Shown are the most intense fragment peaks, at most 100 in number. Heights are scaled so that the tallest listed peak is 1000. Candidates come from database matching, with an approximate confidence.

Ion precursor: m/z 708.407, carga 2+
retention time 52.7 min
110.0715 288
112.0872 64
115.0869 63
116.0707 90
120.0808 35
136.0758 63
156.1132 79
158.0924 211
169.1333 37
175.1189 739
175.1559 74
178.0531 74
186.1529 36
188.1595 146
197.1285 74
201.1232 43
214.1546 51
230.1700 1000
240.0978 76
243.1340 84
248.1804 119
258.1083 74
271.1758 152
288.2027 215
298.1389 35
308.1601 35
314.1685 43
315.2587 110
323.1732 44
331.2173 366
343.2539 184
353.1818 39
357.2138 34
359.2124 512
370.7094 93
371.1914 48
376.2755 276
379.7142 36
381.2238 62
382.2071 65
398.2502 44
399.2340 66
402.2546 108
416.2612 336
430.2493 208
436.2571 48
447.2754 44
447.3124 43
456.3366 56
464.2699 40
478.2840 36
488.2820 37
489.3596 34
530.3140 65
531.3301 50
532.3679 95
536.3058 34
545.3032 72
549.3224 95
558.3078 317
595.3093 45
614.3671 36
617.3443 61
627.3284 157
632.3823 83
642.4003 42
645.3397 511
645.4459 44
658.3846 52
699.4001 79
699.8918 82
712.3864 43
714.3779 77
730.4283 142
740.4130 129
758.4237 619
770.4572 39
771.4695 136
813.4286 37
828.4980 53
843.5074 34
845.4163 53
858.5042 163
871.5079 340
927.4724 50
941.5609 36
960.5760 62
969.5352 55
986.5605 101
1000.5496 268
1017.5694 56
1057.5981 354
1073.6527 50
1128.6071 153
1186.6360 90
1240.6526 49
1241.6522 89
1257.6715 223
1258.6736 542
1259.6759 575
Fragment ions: {"y1 +R": 175.12, "y2 +I": 288.20, "y3 +Q": 416.26, "y4 +E": 545.30, "y5 +L": 658.38, "y6 +L": 771.47, "y7 +S": 858.50, "y8 +Q": 986.56, "y9 +A": 1057.60, "b1 +(tmt)-E": 359.21, "b2 +A": 430.25, "b3 +Q": 558.31, "b4 +S": 645.34, "b5 +L": 758.42, "b6 +L": 871.51, "b7 +E": 1000.55, "b8 +Q": 1128.61, "y1-NH3": 158.09, "y2-NH3": 271.18, "y3-H2O": 398.25, "y3-NH3": 399.23, "y8-NH3": 969.54, "b4-H2O": 627.33, "b5-H2O": 740.41, "a1": 331.22, "a2": 402.25, "a3": 530.31, "a4": 617.34, "a5": 730.43, "a6": 843.51, "precursor-H2O^2": 699.40, "precursor-NH3^2": 699.89, "internal SL": 201.12, "internal EQ-H2O": 240.10, "internal LE": 243.13, "internal EQ": 258.11, "internal LEQ-H2O": 353.18, "internal LEQ": 371.19, "imm. R-NH3": 112.09, "cleaved tag": 230.17}
Sequence: (tmt)-EAQSLLEQIR
Match probability: 99%
Mods: a TMT 6/10/11-plex tag on the N-terminus
Monoisotopic mass: 1414.7983 Da
Backbone bonds with an ion: 9 of 9
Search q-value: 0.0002
Measured neutral mass: 1414.799 Da
Further peaks fit a co-eluting peptide: (tmt)-IIGEQLGVK(tmt), charge 2, m/z 707.96; its peaks: y1 376.28, b2 456.34, y3 532.37, b4 642.40, y4 645.45, b5 770.46

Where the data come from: Digest: trypsin.